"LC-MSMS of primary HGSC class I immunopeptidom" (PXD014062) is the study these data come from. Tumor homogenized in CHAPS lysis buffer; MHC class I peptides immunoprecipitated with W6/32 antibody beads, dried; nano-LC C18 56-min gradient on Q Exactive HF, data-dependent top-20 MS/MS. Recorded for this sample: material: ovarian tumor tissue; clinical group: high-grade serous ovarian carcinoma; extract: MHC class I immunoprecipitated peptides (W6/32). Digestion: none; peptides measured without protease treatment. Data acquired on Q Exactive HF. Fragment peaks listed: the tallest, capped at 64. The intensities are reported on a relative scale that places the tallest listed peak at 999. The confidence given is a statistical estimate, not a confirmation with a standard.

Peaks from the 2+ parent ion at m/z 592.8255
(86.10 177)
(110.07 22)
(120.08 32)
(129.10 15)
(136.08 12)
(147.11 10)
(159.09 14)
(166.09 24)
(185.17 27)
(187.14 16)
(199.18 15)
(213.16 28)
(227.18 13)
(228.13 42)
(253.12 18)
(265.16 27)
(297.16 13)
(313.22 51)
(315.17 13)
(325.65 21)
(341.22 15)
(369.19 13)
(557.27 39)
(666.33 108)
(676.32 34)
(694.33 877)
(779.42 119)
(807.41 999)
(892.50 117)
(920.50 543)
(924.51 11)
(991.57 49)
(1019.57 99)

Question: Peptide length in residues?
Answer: 10 residues in total.

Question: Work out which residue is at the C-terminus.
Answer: Phenylalanine (F)

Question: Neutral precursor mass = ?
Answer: The neutral mass is 1183.636 Da, from (m/z − 1.00728) × 2.

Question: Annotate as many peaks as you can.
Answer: 166.09 = y1 +F | 265.16 = y2 +V | 369.19 = b3 +RPD | 557.27 = b5 +ST | 694.33 = b6 +H | 807.41 = b7 +L | 920.50 = b8 +L | 1019.57 = b9 +V | 676.32 = b6-18 | 666.33 = a6 | 779.42 = a7 | 892.50 = a8 | 991.57 = a9 | 185.17 = internal LV-28 | 199.18 = internal LL-28 | 213.16 = internal LV | 227.18 = internal LL | 86.10 = immonium L/I | 110.07 = immonium H | 120.08 = immonium F

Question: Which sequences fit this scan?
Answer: RPDSTHLLVF, 0.99

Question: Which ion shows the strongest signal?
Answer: The annotation at m/z 807.41 is b7, which stands for the first 7 residues (RPDSTHL), charge 1+.

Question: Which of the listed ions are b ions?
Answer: b3, b5, b6, b7, b8 and b9.